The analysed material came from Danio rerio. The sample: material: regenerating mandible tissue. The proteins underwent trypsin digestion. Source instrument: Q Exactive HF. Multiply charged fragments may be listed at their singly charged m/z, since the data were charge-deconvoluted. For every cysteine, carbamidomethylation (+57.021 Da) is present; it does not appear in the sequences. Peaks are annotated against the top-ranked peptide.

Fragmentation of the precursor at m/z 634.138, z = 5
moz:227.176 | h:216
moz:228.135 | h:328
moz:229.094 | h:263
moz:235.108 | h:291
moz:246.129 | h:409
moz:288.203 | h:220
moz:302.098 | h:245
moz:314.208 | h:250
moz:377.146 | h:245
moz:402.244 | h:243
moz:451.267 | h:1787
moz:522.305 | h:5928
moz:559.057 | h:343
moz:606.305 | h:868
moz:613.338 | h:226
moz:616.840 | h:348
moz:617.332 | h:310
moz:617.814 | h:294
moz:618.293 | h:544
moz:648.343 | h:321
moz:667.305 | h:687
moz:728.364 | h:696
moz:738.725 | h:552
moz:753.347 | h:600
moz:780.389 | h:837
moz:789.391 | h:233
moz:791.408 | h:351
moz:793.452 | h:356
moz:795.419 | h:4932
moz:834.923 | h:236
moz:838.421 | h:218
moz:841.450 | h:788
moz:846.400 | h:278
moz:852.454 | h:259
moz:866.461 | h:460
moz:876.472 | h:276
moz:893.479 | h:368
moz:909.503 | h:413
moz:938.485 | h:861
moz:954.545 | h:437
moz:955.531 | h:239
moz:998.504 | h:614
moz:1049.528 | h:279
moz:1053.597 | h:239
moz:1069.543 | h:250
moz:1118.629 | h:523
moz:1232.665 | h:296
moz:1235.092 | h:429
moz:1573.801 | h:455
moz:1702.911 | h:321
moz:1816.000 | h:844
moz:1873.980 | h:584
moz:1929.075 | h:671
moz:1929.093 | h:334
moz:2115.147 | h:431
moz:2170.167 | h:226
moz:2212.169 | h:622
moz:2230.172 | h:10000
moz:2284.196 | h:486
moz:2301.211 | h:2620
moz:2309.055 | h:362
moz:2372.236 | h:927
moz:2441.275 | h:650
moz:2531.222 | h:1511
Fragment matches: 288.203 is y2 +IR, 451.267 is y3 +Y, 522.305 is y4 +A, 795.419 is y6 +CI, 866.461 is y7 +A, 229.094 is b2 +NN, 791.408 is b7, 1118.629 is b10 +TIL, 1232.665 is b11 +N, 616.840 is b11(2+), 1702.911 is b15, 1816.000 is b16 +L, 1929.075 is b17 +I, 2115.147 is b19 +GE, 2230.172 is b20 +D, 2301.211 is b21 +A, 2372.236 is b22 +A, 2212.169 is b20-H2O, 2284.196 is b21-NH3, 227.176 is int. IL, 228.135 is int. LN, 235.108 is int. AY, 302.098 is int. GED
ID: NNKPVHTTILNPHVHLIGEDAACIAYIR
Match confidence: very high, 99%
Could also be: -
PTMs: only the fixed ones
Molecular formula: C140H224N42O40S
Calculated mass: 3165.6506 Da
Backbone bonds with an ion: 14 of 27
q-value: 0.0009
Source protein: calcium/calmodulin-dependent protein kinase (camk2g1, A0A8M2B2E6)
Taxon: Danio rerio
Observed mass: 3165.654 Da
Stretches of unproven order: K3-T7, T8-L10, P12-H15, G18-E19, C23-I24, I27-R28